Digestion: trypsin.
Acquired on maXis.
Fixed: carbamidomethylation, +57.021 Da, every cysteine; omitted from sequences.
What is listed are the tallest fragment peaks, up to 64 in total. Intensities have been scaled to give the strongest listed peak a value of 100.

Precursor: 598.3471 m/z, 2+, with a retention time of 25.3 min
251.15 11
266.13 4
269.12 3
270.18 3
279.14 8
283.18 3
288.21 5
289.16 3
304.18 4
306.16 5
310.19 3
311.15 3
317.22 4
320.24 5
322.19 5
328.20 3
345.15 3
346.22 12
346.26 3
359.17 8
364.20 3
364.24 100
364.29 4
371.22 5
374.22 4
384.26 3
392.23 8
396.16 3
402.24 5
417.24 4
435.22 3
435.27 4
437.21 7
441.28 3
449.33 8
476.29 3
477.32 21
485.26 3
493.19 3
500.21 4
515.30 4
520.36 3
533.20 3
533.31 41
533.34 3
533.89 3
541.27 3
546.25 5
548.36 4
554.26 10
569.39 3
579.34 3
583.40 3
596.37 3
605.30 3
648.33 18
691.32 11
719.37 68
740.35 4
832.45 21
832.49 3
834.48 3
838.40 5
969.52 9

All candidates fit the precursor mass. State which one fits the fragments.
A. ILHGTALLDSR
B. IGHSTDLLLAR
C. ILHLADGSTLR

Pick C, ILHLADGSTLR.

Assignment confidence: 99%
Annotated peaks: {"251.15": "int(LH)", "346.22": "b3-H2O", "364.24": "b3", "435.27": "int(LHLA)", "437.21": "int(HLAD)", "449.33": "a4", "476.29": "y4", "477.32": "b4", "485.26": "y9++", "515.30": "y5-H2O", "520.36": "a5", "533.31": "y5", "548.36": "b5", "648.33": "y6", "719.37": "y7", "832.45": "y8", "969.52": "y9"}